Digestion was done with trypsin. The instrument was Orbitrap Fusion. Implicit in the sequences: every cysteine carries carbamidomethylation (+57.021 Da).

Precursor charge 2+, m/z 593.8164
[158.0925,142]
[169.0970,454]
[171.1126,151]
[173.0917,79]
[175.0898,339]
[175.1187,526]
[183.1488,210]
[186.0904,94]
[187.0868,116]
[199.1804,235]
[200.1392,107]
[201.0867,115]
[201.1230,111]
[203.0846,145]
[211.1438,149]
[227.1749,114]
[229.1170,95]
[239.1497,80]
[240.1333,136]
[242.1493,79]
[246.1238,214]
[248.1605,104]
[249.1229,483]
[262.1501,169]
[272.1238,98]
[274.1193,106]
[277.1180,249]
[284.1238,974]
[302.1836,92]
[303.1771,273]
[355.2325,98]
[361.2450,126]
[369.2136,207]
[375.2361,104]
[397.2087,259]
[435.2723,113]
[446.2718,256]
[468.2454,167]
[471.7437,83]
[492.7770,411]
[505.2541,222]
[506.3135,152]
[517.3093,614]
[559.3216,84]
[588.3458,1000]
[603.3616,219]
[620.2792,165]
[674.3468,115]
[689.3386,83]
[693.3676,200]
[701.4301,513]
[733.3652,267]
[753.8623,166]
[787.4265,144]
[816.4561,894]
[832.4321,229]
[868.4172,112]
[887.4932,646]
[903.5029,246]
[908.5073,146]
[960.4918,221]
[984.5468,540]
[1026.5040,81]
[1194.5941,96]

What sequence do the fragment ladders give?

Precursor m/z = 593.8164, charge = 2+, neutral mass = 1185.618 Da.

y series, C-terminal residue first, counted from water plus a proton (19.018):
y1 175.1187: +156.1009 = R
y2 262.1501: +87.0314 = S
y3 375.2361: +113.0860 = L/I
y4 446.2718: +71.0357 = A
y5 517.3093: +71.0375 = A
y6 588.3458: +71.0365 = A
y7 701.4301: +113.0843 = L/I
y8 816.4561: +115.0260 = D
y9 887.4932: +71.0371 = A
y10 984.5468: +97.0536 = P
End of the y ladder to MH+: 202.08 = perhaps A + M, or D + S, or T + T (order unknown)

Putting the steps together: <202.08>PADLAAALSR. This is not a full sequence. I and L are not distinguished.

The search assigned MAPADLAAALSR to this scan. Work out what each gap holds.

Gap 202.08 -> MA (202.078)
Peptide mass: 1185.618 Da (calculated).

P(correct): 99%
Fragment matches: y1-NH3 158.0925, AP internal 169.0970, a2 175.0898, y1 175.1187, LS internal 201.1230, b2 203.0846, DL internal 229.1170, APA internal 240.1333, y2 262.1501, PAD internal 284.1238, y3 375.2361, PADL internal 397.2087, y4 446.2718, PADLA internal 468.2454, y10^2 492.7770, y5 517.3093, y6 588.3458, y7 701.4301, y8 816.4561, y9 887.4932, y10 984.5468